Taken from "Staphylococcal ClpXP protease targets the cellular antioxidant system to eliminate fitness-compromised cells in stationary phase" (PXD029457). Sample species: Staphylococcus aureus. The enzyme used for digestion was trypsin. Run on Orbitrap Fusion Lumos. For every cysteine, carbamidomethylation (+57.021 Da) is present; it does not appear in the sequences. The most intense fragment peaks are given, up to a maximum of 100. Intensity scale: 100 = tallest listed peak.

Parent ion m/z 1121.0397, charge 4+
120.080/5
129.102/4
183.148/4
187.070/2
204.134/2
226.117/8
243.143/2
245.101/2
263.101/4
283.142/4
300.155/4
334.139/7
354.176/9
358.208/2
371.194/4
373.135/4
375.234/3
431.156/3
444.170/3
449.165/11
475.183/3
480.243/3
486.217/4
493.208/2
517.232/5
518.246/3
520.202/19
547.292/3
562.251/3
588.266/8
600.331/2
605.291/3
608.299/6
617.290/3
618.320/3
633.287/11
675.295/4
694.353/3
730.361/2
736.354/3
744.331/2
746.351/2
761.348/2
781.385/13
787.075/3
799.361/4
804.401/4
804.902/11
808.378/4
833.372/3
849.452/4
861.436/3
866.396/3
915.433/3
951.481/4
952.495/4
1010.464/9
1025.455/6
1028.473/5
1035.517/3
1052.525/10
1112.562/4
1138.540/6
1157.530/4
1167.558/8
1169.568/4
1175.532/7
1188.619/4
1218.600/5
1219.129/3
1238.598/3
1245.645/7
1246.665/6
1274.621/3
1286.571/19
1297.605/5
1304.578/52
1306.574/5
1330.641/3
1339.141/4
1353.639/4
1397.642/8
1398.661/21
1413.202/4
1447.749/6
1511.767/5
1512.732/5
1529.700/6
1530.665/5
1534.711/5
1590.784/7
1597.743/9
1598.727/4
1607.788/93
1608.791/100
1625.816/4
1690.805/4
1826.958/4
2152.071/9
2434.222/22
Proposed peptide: ELK(ac)EEHGYFEPQQFENPANPEVHELTTGPELLQQFEGK, very low; or (ac)-ELKEEHGYFEPQQFENPANPEVHELTTGPELLQQFEGK, very low
Measured neutral mass: 4480.130 Da
Labelled peaks, assuming the first:
120.08 imm F
129.10 y1-H2O
204.13 y2
334.14 internal-FEG
354.18 internal-PQQ
480.24 y4
588.27 b9^2
608.30 y5
736.35 y6
744.33 internal-PQQFEN
808.38 b6
849.45 y7
1010.46 b8-H2O
1028.47 b8
1157.53 b9-H2O
1175.53 b9
1188.62 y10
1245.65 y11
1274.62 y23^2
1286.57 b10-H2O
1304.58 b10
1330.64 y24-NH3^2
1339.14 y24^2
1447.75 y13
1529.70 b12
1826.96 y16
2152.07 y19
2434.22 y22